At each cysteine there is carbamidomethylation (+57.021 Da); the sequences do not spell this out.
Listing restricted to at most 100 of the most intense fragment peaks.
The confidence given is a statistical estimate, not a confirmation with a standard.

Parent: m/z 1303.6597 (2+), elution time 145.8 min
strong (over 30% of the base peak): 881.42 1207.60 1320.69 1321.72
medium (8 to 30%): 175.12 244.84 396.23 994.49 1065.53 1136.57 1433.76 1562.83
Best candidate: LANPSYGDLNQLIAAAISGTTCSLR (0.90)
Calculated mass: 2605.3170 Da | Precursor error: -4.7 ppm | Explained intensity: 80% | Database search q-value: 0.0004 | Protein: Tubulin beta chain (TUB3, B8BRR6) | Protein positions: 218-242 | Precursor neutral mass: 2605.305 Da | Residues the ladder does not order: L1-Q11, S18-L24
Peaks accounted for: y1 = 175.12, y8 = 881.42, y9 = 994.49, y10 = 1065.53, y11 = 1136.57, y12 = 1207.60, y13 = 1320.69, y14 = 1433.76

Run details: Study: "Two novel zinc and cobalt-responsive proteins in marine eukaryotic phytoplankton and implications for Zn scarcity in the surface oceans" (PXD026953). Recorded for this sample: organism: Thalassiosira pseudonana; strain: CCMP1335; material: whole cells; treatment: cobalt added (no zinc); time: log phase; medium: EDTA-buffered trace metal seawater medium. The protein sample was treated with trypsin for digestion. The spectra were recorded on Q Exactive.